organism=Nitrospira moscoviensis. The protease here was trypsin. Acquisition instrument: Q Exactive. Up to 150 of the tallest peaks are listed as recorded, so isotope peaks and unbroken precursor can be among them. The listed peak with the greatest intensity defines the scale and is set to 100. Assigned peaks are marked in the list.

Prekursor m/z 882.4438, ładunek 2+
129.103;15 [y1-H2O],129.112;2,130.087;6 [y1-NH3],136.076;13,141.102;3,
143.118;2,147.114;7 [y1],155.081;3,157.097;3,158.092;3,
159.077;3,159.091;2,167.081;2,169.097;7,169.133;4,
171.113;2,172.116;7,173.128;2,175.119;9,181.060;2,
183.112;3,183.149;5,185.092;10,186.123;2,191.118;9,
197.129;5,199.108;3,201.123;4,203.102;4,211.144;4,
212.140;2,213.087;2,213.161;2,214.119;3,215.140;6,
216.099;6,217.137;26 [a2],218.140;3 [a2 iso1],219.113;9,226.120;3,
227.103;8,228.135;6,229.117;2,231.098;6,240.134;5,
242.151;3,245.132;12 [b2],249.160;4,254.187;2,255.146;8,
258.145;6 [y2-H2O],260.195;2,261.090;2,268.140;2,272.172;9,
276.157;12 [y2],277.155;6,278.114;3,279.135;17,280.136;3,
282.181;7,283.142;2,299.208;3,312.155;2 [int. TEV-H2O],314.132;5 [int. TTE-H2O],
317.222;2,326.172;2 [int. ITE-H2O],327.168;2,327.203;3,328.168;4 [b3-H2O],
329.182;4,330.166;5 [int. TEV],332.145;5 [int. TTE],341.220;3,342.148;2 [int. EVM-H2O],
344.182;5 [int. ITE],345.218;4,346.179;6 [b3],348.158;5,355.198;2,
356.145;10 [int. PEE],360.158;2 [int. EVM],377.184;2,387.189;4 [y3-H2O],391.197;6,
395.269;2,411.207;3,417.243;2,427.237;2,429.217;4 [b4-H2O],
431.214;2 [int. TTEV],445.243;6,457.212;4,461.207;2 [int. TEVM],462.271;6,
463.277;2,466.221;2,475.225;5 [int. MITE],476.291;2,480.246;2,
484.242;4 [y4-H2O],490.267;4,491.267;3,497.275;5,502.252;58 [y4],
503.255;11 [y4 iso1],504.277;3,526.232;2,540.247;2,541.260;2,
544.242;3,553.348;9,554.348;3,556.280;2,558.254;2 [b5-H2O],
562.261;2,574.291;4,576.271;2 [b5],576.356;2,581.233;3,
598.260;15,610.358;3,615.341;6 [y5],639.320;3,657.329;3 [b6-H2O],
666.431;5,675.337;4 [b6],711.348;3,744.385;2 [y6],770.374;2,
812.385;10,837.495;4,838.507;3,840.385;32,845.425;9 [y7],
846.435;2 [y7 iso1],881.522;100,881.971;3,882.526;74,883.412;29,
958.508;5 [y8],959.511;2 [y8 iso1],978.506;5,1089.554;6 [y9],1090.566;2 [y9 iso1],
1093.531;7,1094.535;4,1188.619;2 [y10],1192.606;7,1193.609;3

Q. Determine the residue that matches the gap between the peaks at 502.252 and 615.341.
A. With a residue mass of 113.084, leucine or isoleucine (L/I) matches the gap of 113.089.

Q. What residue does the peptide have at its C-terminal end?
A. It is lysine (K).

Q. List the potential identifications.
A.
1. MLTTEVMITEIPEEK 0.99

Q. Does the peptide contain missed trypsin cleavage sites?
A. Missed cleavages: none.

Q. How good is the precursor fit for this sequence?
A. m/z (calc) = 882.4439; error = -0.1 ppm.